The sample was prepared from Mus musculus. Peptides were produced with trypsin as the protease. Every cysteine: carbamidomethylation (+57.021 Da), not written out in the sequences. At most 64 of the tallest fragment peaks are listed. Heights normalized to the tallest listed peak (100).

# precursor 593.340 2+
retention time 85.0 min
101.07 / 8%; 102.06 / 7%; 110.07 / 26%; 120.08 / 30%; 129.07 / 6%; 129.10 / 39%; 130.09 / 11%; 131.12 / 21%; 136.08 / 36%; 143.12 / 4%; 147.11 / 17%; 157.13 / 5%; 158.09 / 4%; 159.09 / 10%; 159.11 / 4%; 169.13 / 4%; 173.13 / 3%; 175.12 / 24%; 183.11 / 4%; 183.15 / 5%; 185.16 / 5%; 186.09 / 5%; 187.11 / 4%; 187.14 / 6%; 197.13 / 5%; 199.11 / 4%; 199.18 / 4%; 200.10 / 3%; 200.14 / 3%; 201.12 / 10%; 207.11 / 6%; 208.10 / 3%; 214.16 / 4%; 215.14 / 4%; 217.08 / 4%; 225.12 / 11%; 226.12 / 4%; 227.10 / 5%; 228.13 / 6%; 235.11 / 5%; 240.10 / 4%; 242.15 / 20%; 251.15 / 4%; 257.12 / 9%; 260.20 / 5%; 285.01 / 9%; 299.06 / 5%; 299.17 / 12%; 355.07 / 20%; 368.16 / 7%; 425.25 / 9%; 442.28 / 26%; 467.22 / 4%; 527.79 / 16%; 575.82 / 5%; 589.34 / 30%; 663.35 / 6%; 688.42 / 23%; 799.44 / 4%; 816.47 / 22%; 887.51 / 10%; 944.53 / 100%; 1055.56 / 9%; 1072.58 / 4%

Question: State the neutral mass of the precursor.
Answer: 1184.665 Da, the result of (m/z minus 1.00728) times 2.

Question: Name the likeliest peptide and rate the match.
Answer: IQGAQVFPGIR (confident, 99%)

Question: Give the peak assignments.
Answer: 944.53 = y(9) | 120.08 = Imm-F | 589.34 = y(5) | 442.28 = y(4) | 175.12 = y(1) | 688.42 = y(6) | 816.47 = y(7) | 242.15 = b(2) | 299.17 = b(3) | 225.12 = b(2)-NH3 | 887.51 = y(8) | 425.25 = y(4)-NH3 | 257.12 = QGA internal | 1055.56 = y(10)-NH3 | 101.07 = Imm-Q | 228.13 = QV internal | 129.07 = GA internal | 186.09 = QG internal | 158.09 = y(1)-NH3 | 214.16 = a(2) | 200.14 = QV-CO internal | 200.10 = AQ internal

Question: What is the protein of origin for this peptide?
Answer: Integrin alpha-L (Itgal, P24063), residues 567 to 577.

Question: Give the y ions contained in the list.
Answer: y1, y4, y5, y6, y7, y8 and y9.

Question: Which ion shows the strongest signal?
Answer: m/z 944.53 is identified as y(9), representing the last 9 residues (GAQVFPGIR), charge 1+.